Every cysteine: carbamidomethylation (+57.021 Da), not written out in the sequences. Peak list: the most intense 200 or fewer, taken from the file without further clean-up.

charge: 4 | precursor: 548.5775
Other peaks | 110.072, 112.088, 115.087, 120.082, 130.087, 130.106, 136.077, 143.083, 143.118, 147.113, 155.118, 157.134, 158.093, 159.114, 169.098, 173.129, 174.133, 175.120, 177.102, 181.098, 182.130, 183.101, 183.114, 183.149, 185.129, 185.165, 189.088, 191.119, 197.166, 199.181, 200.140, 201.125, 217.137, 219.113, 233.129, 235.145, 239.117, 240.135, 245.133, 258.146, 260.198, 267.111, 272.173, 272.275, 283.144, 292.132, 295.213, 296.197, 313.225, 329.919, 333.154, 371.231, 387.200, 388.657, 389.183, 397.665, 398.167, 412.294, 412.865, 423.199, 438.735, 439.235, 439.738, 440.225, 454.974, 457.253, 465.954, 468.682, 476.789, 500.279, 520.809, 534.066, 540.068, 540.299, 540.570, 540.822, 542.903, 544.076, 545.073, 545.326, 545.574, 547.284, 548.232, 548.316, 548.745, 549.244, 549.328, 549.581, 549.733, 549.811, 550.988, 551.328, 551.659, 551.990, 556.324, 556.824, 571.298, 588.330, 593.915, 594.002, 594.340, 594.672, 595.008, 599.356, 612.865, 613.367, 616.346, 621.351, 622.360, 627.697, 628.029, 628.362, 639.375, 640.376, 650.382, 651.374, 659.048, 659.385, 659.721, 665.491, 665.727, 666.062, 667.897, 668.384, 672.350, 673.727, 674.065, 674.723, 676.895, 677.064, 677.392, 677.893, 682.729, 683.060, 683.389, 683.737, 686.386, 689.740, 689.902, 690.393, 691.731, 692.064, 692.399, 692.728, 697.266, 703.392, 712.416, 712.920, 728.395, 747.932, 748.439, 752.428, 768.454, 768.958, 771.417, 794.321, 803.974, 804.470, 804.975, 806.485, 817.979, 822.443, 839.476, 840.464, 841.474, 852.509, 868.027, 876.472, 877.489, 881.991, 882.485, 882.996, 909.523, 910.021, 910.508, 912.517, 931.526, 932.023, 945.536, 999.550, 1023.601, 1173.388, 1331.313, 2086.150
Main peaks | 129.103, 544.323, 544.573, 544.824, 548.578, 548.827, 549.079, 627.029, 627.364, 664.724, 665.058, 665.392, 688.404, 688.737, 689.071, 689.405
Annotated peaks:
m/z 175.120: y1 +R
m/z 457.253: y4 +PNA
m/z 571.298: y5 +N
m/z 672.350: y6 +T
m/z 771.417: y7 +V
m/z 520.809: y9 2+ +IR
m/z 556.324: y10 2+ +A
m/z 612.865: y11 2+ +L
m/z 676.895: y12 2+ +Q
m/z 712.416: y13 2+ +A
m/z 747.932: y14 2+ +A
m/z 550.988: y15 3+ +R
m/z 594.002: y16 3+ +E
m/z 627.029: y17 3+ +V
m/z 664.724: y18 3+ +I
m/z 688.404: y19 3+ +A
m/z 200.140: b2 +KA
m/z 313.225: b3 +I
m/z 412.294: b4 +V
m/z 868.027: b16 2+
m/z 158.093: y1-NH3
m/z 440.225: y4-NH3
m/z 668.384: y12-NH3 2+
m/z 881.991: y16-NH3 2+
m/z 931.526: y17-NH3 2+
m/z 182.130: b2-H2O
m/z 183.114: b2-NH3
m/z 295.213: b3-H2O
m/z 296.197: b3-NH3
m/z 544.076: parent-H2O 4+
m/z 544.323: parent-NH3 4+
m/z 548.578: parent 4+
m/z 115.087: internal AA-CO
m/z 143.083: internal AA
m/z 157.134: internal AI-CO
m/z 173.129: internal VT-CO
m/z 185.129: internal AI
m/z 201.125: internal VT
m/z 283.144: internal PNA
m/z 112.088: immonium R-NH3
m/z 174.133: internal VT-CO M+1
m/z 544.573: parent-NH3 4+ M+1
m/z 544.824: parent-NH3 4+ M+2
m/z 545.073: parent-NH3 4+ M+3
m/z 548.827: parent 4+ M+1
m/z 549.079: parent 4+ M+2
m/z 549.328: parent 4+ M+3
m/z 556.824: y10 2+ M+1
m/z 594.340: y16 3+ M+1
m/z 594.672: y16 3+ M+2
m/z 595.008: y16 3+ M+3
m/z 613.367: y11 2+ M+1
m/z 627.364: y17 3+ M+1
m/z 627.697: y17 3+ M+2
m/z 628.029: y17 3+ M+3
m/z 665.058: y18 3+ M+1
m/z 665.392: y18 3+ M+2
m/z 665.727: y18 3+ M+3
m/z 677.392: y12 2+ M+1
m/z 677.893: y12 2+ M+2
m/z 688.737: y19 3+ M+1
m/z 689.071: y19 3+ M+2
m/z 689.405: y19 3+ M+3
m/z 712.920: y13 2+ M+1
m/z 748.439: y14 2+ M+1
m/z 882.485: y16-NH3 2+ M+1
Top candidate: KAIVERAAQLAIRVTNPNAR - 99%
Mods: none; Elemental formula: C94H167N33O27; Calculated monoisotopic mass: 2190.2709 Da; Intensity explained: 80%; Bonds covered: 16 of 19; Protein: Large ribosomal subunit protein eL32 (RPL32, P62910); Species: Homo sapiens; Order taken from the database: I12-R13, P17-A19

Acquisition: The sample material stems from Homo sapiens. The proteins were cleaved with trypsin. Method used for fragmentation: HCD.